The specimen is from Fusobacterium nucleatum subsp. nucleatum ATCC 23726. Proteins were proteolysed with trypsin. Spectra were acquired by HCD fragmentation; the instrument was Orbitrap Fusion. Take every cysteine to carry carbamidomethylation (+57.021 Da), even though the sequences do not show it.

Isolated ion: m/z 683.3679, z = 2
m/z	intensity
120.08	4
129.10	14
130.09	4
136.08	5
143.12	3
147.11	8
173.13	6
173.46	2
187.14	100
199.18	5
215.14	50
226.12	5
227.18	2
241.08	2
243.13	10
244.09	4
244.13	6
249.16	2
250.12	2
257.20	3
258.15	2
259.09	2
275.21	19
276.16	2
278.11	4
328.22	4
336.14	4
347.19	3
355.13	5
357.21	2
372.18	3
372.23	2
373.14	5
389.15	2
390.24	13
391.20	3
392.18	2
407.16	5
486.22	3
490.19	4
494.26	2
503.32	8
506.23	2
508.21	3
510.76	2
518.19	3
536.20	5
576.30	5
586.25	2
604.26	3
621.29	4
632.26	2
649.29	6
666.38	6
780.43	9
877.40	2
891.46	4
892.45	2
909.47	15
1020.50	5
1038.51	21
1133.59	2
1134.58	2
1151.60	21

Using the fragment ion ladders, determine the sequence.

Precursor m/z 683.3679, charge 2+, neutral mass 1364.721 Da.

Here is the y series, read from the C-terminus and starting from water plus a proton (19.018):
y1 147.11: +128.09 = K
y2 275.21: +128.10 = K
y3 390.24: +115.03 = D
y4 503.32: +113.08 = L/I
y5 666.38: +163.06 = Y
y6 780.43: +114.05 = N
y7 909.47: +129.04 = E
y8 1038.51: +129.04 = E
y9 1151.60: +113.09 = L/I
From the final y ion to the whole peptide (MH+): 214.13 = a mass that would fit L/I + T

Starting from a proton (1.007), the b series reads from the N-terminus:
b2 215.14: +214.13 = a mass that would fit L/I + T
b3 328.22: +113.08 = L/I

Sequence with mass gaps: [214.13]LEENYLDKK. Any L could be I.

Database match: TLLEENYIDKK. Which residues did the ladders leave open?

214.13 = TL (calculated 214.132)
Its calculated mass is 1364.719 Da, and the precursor gives 1364.721.

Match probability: 0.99
Peak identities: y1 = 147.11 | y2 = 275.21 | y3 = 390.24 | y4 = 503.32 | y5 = 666.38 | y6 = 780.43 | y7 = 909.47 | y8 = 1038.51 | y9 = 1151.60 | y9++ = 576.30 | b2 = 215.14 | b3 = 328.22 | y1-H2O = 129.10 | y1-NH3 = 130.09 | y2-H2O = 257.20 | y3-H2O = 372.23 | y7-H2O = 891.46 | y7-NH3 = 892.45 | y8-H2O = 1020.50 | y8-H2O++ = 510.76 | y9-H2O = 1133.59 | y9-NH3 = 1134.58 | a2 = 187.14 | internal-LL-CO = 199.18 | internal-LL = 227.18 | internal-EE-H2O = 241.08 | internal-LE = 243.13 | internal-EN = 244.09 | internal-DK = 244.13 | internal-NY-CO = 250.12 | internal-EE = 259.09 | internal-NY = 278.11 | internal-EEN-H2O = 355.13 | internal-IDK = 357.21 | internal-LEE = 372.18 | internal-EEN = 373.14 | internal-ENY-H2O = 389.15 | internal-NYI = 391.20 | internal-YID = 392.18 | internal-ENY = 407.16 | internal-LEEN = 486.22 | internal-NYID = 506.23 | internal-EENY = 536.20 | Y immonium = 136.08